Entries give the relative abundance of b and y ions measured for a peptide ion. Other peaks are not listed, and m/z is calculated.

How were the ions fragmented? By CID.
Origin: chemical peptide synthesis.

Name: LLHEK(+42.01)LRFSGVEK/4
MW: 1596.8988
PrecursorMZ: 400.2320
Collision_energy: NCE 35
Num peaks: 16
147.113 1 y1
276.155 1 y2
364.234 2 b3
375.224 1 y3
411.727 2 y7^2
412.231 2 y10^3
432.245 2 y4
457.917 32 y11^3
468.269 5 y8^2
484.605 1 b12^3
495.612 100 y12^3
553.322 2 y9^2
612.348 6 b10^2
617.843 5 y10^2
661.883 7 b11^2
663.382 1 b5

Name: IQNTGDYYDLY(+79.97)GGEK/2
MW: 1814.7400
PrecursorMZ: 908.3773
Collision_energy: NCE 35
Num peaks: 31
276.155 3 y2
333.177 5 y3
356.193 15 b3
390.198 34 y4
431.173 6 y7^2
457.241 10 b4
514.262 8 b5
594.236 3 y9^2
629.289 33 b6
633.228 61 y5
651.750 4 y10^2
680.261 8 y11^2
730.784 8 y12^2
746.312 56 y6
787.806 57 y13^2
792.352 42 b7
851.835 58 y14^2
861.339 100 y7
955.416 17 b8
1024.402 89 y8
1070.443 29 b9
1183.527 17 b10
1187.466 77 y9
1302.493 34 y10
1359.514 74 y11
1426.556 17 b11
1460.562 46 y12
1483.578 1 b12
1540.599 5 b13
1574.605 72 y13
1669.642 8 b14

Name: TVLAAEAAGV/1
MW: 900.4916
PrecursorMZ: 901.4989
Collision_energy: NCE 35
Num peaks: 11
385.245 3 b4
446.225 4 y5
456.282 3 b5
517.262 3 y6
585.324 12 b6
588.299 5 y7
656.361 35 b7
701.383 13 y8
727.398 79 b8
784.420 100 b9
800.451 1 y9

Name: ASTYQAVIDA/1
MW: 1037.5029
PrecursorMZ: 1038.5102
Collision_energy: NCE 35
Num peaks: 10
417.234 1 y4
488.271 3 y5
551.246 8 b5
616.330 8 y6
622.283 9 b6
721.352 64 b7
779.393 5 y7
834.436 100 b8
880.441 2 y8
949.463 65 b9

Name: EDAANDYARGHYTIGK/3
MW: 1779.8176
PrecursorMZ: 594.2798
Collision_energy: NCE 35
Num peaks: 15
245.077 1 b2
359.698 2 y6^2
418.266 2 y4
466.259 5 y8^2
501.778 7 y9^2
581.329 7 y5
583.309 100 y10^2
640.823 28 y11^2
697.844 31 y12^2
733.363 20 y13^2
768.881 23 y14^2
775.410 2 y7
789.353 1 b14^2
817.863 7 b15^2
826.395 3 y15^2

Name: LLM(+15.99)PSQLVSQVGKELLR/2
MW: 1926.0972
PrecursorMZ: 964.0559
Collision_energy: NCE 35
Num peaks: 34
374.211 5 b3
401.287 7 y3
530.330 12 y4
558.296 1 b5
621.382 1 y11^2
658.425 8 y5
685.412 2 y12^2
686.354 4 b6
699.395 2 b13^2
715.446 31 y6
728.928 2 y13^2
763.916 2 b14^2
777.454 100 y14^2
799.438 7 b7
814.515 13 y7
820.458 2 b15^2
850.972 45 y15^2
877.000 2 b16^2
898.507 6 b8
907.514 7 y16^2
942.573 17 y8
985.539 2 b9
1029.605 43 y9
1113.597 3 b10
1128.674 21 y10
1212.666 7 b11
1241.758 19 y11
1269.687 2 b12
1369.816 4 y12
1397.782 3 b13
1456.848 2 y13
1526.825 2 b14
1553.901 33 y14
1752.993 2 b16

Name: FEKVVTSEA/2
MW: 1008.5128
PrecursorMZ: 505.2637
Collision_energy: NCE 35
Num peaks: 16
219.098 6 y2
277.118 15 b2
306.130 11 y3
367.208 1 y7^2
396.219 2 b7^2
405.213 12 b3
407.177 30 y4
431.729 2 y8^2
460.740 100 b8^2
603.350 47 b5
605.314 8 y6
704.398 25 b6
733.409 26 y7
791.430 14 b7
862.452 3 y8
920.472 8 b8

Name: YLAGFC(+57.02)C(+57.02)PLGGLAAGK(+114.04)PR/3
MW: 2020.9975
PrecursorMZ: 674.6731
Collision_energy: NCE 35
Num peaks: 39
257.658 2 y3^2
272.172 16 y2
277.155 16 b2
286.169 3 y4^2
321.688 4 y5^2
348.192 6 b3
357.206 12 y6^2
405.213 4 b4
413.748 6 y7^2
442.259 6 y8^2
470.770 6 y9^2
514.310 16 y3
527.312 4 y10^2
552.282 14 b5
571.331 74 y4
575.838 19 y11^2
642.368 63 y5
655.854 48 y12^2
712.312 8 b6
713.405 48 y6
735.869 34 y13^2
809.403 13 y14^2
826.489 5 y7
837.914 69 y15^2
872.343 15 b7
873.432 100 y16^2
875.924 16 b16^2
883.511 3 y8
924.450 6 b17^2
929.974 6 y17^2
940.532 9 y9
969.396 4 b8
1082.480 6 b9
1139.501 3 b10
1150.669 2 y11
1196.523 25 b11
1309.607 9 b12
1310.700 4 y12
1380.644 1 b13

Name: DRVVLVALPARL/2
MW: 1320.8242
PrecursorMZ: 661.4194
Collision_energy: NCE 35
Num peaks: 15
272.135 2 b2
456.293 4 y4
569.377 3 y5
583.356 2 b5
595.872 11 b11^2
603.906 100 y11^2
640.414 11 y6
682.425 2 b6
739.482 7 y7
753.462 5 b7
852.567 7 y8
866.546 13 b8
951.635 5 y9
1034.636 2 b10
1050.703 8 y10

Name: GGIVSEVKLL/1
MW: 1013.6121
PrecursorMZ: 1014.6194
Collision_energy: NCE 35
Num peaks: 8
373.281 3 y3
472.349 4 y4
543.277 7 b6
642.346 20 b7
688.424 3 y6
770.441 8 b8
787.492 2 y7
883.525 100 b9